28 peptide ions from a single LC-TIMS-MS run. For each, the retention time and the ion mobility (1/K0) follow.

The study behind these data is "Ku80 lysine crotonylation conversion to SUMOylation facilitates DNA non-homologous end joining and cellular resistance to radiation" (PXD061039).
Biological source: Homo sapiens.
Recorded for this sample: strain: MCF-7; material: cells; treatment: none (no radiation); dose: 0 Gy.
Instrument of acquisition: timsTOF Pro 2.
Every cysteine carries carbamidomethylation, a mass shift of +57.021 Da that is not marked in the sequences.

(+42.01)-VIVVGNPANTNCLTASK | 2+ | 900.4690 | 53.8 min | 1.178
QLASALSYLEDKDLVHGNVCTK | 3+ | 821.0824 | 49.3 min | 1.079
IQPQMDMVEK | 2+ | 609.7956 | 21.5 min | 0.920
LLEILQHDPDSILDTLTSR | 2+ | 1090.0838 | 78.5 min | 1.249
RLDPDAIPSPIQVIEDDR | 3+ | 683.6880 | 64.4 min | 0.867
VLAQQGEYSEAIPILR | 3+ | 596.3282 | 54.2 min | 0.917
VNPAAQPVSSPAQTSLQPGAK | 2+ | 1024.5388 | 23.8 min | 1.197
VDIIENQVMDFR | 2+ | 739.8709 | 54.5 min | 1.024
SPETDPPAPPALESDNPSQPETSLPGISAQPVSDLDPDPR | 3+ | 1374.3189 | 67.4 min | 1.151
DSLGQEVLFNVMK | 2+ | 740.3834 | 71.2 min | 1.026
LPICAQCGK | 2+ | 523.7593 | 10.0 min | 0.855
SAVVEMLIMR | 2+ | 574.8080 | 54.9 min | 0.874
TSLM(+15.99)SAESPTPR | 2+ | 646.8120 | 59.1 min | 0.956
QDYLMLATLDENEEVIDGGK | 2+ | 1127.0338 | 71.3 min | 1.239
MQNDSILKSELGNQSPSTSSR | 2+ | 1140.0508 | 26.9 min | 1.250
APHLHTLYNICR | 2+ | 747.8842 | 16.7 min | 1.029
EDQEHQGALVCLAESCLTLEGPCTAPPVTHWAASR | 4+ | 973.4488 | 68.9 min | 0.959
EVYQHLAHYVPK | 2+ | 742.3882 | 17.8 min | 1.083
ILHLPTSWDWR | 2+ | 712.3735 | 56.7 min | 1.002
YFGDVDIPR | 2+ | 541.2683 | 37.2 min | 0.872
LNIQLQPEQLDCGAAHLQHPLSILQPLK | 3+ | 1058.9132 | 69.8 min | 1.091
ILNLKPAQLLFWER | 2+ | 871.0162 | 72.9 min | 1.125
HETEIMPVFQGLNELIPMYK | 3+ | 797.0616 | 82.1 min | 0.943
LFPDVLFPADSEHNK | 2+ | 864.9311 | 56.0 min | 1.120
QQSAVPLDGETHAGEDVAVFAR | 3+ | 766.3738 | 41.3 min | 0.944
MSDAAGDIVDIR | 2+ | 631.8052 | 34.1 min | 0.961
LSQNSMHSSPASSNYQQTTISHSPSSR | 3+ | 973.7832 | 9.9 min | 1.052
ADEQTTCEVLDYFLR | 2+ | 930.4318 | 76.6 min | 1.128